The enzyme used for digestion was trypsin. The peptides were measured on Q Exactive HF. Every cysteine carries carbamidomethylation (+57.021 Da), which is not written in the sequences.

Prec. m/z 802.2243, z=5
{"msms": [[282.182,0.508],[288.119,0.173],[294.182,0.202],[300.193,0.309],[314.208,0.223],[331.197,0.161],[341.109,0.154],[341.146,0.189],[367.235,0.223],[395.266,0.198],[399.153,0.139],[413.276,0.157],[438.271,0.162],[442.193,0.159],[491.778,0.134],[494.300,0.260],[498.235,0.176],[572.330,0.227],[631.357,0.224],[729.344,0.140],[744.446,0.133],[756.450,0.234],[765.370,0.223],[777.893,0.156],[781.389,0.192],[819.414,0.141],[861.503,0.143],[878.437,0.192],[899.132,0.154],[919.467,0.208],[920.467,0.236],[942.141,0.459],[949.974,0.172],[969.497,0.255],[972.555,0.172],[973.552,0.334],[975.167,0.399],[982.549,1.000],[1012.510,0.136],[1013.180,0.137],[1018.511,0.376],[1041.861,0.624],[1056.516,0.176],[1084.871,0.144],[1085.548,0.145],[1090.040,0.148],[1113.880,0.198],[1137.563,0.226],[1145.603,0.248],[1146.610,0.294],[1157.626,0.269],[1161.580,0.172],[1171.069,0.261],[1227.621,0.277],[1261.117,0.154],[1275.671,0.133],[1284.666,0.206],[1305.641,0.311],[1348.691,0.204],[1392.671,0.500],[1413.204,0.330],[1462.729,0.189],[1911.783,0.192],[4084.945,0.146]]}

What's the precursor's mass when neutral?
4006.085 Da; that is (m/z − 1.00728) times 5.

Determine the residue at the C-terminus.
Residue: arginine (R).

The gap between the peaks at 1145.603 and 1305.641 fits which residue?
Peak-to-peak difference 160.038; matches cysteine (C) with carbamidomethylation, residue mass 160.031.

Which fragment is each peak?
[(572.330, "y4"), (756.450, "y6 +AL"), (982.549, "y8 +PE"), (491.778, "y8(2+)"), (1145.603, "y9 +Y"), (1305.641, "y10 +C"), (1392.671, "y11 +S"), (765.370, "y12(2+) +H"), (1171.069, "y20(2+)"), (1227.621, "y21(2+) +L"), (899.132, "y23(3+) +QL"), (942.141, "y24(3+) +E"), (975.167, "y25(3+) +V"), (1041.861, "y27(3+) +AE"), (1084.871, "y28(3+) +E"), (1113.880, "y29(3+) +S"), (1137.563, "y30(3+) +A"), (300.193, "b3 +IVS"), (413.276, "b4 +L"), (282.182, "b3-H2O"), (395.266, "b4-H2O"), (288.119, "internal ASE"), (314.208, "internal SLL"), (1146.610, "y9 M+1")]

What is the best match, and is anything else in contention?
IVSLLAASEAEVEQLLSERAPLTGHSCYPEALLHFR - 0.99